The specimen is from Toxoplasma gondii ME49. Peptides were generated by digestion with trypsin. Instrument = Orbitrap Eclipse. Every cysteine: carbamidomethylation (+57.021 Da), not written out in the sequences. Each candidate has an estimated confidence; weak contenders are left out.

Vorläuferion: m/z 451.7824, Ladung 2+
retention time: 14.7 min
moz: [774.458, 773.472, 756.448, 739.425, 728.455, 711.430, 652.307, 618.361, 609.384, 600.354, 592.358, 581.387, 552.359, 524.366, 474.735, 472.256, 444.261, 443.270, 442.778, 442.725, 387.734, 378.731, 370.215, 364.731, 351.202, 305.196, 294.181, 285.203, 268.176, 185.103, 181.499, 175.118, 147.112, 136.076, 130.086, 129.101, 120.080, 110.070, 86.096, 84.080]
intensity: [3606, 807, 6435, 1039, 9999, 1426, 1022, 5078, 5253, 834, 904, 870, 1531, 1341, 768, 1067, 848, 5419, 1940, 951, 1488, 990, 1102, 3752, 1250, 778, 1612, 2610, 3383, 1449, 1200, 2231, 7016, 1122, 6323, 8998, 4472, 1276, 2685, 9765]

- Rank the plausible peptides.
  KRPGLGFK
Reliability: near certain
Could also be: nothing close

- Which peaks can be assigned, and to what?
  147.112 y1
294.181 y2
351.202 y3
618.361 y6
774.458 y7
387.734 y7++
285.203 b2
552.359 b5
609.384 b6
305.196 b6++
756.448 b7
378.731 b7++
129.101 y1-H2O
130.086 y1-NH3
268.176 b2-NH3
592.358 b6-NH3
739.425 b7-NH3
370.215 b7-NH3++
524.366 a5
581.387 a6
728.455 a7
442.778 prec-H2O++
443.270 prec-NH3++
472.256 internal PGLGF
84.080 imm K-NH3
86.096 imm L/I
120.080 imm F

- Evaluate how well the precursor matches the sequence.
  Calculation gives m/z 451.7822, hence an error of +0.5 ppm.

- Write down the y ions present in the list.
  y1, y2, y3, y6 and y7.